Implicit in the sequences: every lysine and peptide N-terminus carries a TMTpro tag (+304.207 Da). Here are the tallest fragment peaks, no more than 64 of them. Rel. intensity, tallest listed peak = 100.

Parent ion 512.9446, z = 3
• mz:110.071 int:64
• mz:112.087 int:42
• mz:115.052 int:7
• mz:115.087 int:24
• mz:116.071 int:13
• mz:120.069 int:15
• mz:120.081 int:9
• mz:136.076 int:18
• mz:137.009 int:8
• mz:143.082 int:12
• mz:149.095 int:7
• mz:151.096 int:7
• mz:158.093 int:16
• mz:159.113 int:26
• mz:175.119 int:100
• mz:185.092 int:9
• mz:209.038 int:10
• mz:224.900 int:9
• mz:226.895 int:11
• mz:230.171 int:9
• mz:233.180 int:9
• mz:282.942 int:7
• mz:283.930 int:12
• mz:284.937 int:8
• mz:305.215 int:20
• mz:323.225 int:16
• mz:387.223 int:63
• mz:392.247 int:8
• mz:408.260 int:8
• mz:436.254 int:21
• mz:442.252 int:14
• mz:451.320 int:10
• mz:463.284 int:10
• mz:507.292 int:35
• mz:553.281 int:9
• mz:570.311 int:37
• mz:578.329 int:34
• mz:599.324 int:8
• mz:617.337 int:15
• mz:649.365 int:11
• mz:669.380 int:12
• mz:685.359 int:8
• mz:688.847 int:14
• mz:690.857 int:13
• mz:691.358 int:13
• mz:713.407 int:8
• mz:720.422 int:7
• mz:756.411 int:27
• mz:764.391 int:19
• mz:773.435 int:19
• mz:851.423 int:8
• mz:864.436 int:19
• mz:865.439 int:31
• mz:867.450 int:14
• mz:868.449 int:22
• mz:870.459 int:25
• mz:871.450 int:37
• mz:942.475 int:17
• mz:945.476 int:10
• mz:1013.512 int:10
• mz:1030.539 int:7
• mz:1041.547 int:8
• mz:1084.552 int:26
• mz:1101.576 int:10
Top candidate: MAAADSVQQRR
Reliability: 99%
PTMs: only the fixed ones
Calculated monoisotopic mass: 1535.8163 Da
Backbone bonds with an ion: 7 of 10
Species: Homo sapiens
Order not fixed by the main ion series: V7-R10
Marked peaks: 112.087 is imm R-NH3, 115.087 is int(AA-CO), 143.082 is int(AA), 158.093 is y1-NH3+, 175.119 is y1+, 305.215 is intact tag, 387.223 is y6++, 408.260 is a1+, 436.254 is b1+, 442.252 is y3-NH3+, 507.292 is b2+, 570.311 is y4-NH3+, 578.329 is b3+, 649.365 is b4+, 669.380 is y5-NH3+, 756.411 is y6-NH3+, 764.391 is b5+, 773.435 is y6+, 851.423 is b6+, 870.459 is y7-H2O+, 942.475 is y8-NH3+, 1013.512 is y9-NH3+, 1030.539 is y9+, 1084.552 is y10-NH3+, 1101.576 is y10+

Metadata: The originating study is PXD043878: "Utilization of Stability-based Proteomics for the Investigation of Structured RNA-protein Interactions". This sample is of Homo sapiens origin. The protease here was trypsin. Which instrument and fragmentation? Orbitrap Exploris 480 and HCD.